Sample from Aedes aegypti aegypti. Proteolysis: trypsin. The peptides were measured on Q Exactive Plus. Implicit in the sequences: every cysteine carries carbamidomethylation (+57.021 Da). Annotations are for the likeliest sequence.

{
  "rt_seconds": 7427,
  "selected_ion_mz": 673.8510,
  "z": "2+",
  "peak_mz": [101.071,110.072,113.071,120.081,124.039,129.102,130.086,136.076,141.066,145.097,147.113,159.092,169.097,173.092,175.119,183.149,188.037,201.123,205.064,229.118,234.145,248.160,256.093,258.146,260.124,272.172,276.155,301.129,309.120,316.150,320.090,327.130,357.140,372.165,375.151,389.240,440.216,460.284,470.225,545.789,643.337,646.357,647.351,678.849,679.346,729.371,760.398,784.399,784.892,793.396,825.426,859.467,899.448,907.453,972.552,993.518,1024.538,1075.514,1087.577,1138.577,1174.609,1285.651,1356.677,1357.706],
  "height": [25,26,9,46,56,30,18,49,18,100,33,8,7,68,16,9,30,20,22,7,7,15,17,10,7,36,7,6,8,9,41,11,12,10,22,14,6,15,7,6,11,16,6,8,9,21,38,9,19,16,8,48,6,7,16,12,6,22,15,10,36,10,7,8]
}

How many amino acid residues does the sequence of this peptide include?
A total of 12 residues.

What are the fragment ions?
{"147.113": "y1 +K", "276.155": "y2 +E", "389.240": "y3 +L", "646.357": "y5 +WA", "760.398": "y6 +N", "859.467": "y7 +V", "972.552": "y8 +I", "1087.577": "y9 +D", "1174.609": "y10 +S", "173.092": "b2 +TA", "260.124": "b3 +S", "375.151": "b4 +D", "129.102": "y1-H2O", "130.086": "y1-NH3", "258.146": "y2-H2O", "357.140": "b4-H2O", "470.225": "b5-H2O", "145.097": "a2", "316.150": "int. SDI", "372.165": "int. NWA", "159.092": "imm W"}

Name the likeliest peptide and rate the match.
- TASDIVNWALEK (99%)

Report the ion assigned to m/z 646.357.
Ion y5 is the peak at m/z 646.357: the last 5 residues (WALEK), charge 1+.

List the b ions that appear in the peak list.
b2, b3 and b4.